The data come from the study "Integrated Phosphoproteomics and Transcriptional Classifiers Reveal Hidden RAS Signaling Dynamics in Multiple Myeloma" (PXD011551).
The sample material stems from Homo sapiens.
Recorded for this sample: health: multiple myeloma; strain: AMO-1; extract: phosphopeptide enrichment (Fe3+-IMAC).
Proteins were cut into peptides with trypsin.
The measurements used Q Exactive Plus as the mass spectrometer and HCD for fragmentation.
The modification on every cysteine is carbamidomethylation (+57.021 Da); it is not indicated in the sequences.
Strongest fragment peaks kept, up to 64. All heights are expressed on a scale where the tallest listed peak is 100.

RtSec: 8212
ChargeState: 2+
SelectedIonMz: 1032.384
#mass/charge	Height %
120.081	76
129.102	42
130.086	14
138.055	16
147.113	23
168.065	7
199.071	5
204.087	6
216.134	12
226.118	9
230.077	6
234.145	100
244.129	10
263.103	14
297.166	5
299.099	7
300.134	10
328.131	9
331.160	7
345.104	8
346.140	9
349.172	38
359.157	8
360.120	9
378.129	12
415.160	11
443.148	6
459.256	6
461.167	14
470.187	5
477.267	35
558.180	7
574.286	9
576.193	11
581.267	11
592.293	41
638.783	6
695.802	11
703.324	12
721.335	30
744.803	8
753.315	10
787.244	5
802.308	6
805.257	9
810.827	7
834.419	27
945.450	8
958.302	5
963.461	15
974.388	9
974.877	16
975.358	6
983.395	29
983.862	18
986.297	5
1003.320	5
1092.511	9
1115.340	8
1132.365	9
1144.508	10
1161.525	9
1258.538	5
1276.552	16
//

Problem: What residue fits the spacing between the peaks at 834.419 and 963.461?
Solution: Observed difference: 129.042. Matching residue: glutamate (E). Residue mass: 129.043.

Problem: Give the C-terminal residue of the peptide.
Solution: K = lysine.

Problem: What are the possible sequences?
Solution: (-17.03)-QSFDDNDS(+79.97)EELEDKDSK
Estimated probability: 99%

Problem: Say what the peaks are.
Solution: 120.081 [imm(F)], 129.102 [y1-18], 130.086 [y1-17], 147.113 [y1], 199.071 [b2], 216.134 [y2-18], 230.077 [int. DN], 234.145 [y2], 244.129 [int. DK], 263.103 [int. FD], 328.131 [b3-18], 331.160 [y3-18], 345.104 [int. DDN], 346.140 [b3], 349.172 [y3], 359.157 [int. DKD], 378.129 [int. FDD], 459.256 [y4-18], 461.167 [b4], 477.267 [y4], 558.180 [b5-18], 574.286 [y5-18], 576.193 [b5], 581.267 [y10-98(2+)], 592.293 [y5], 638.783 [y11-98(2+)], 695.802 [y12-98(2+)], 703.324 [y6-18], 721.335 [y6], 753.315 [y13-98(2+)], 802.308 [y13(2+)], 805.257 [b7], 810.827 [y14-98(2+)], 834.419 [y7], 945.450 [y8-18], 963.461 [y8], 983.395 [prec-98(2+)], 1003.320 [b9-98], 1092.511 [y9], 1132.365 [b10-98], 1161.525 [y10-98], 1276.552 [y11-98]

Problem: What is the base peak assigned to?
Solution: Identity of m/z 234.145: y2 - the last 2 residues (SK), charge 1+.

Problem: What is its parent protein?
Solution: Eukaryotic translation initiation factor 5B (EIF5B, O60841), residues 106 to 122.

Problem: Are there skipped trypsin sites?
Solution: The chain stayed uncut after K14, which makes 1.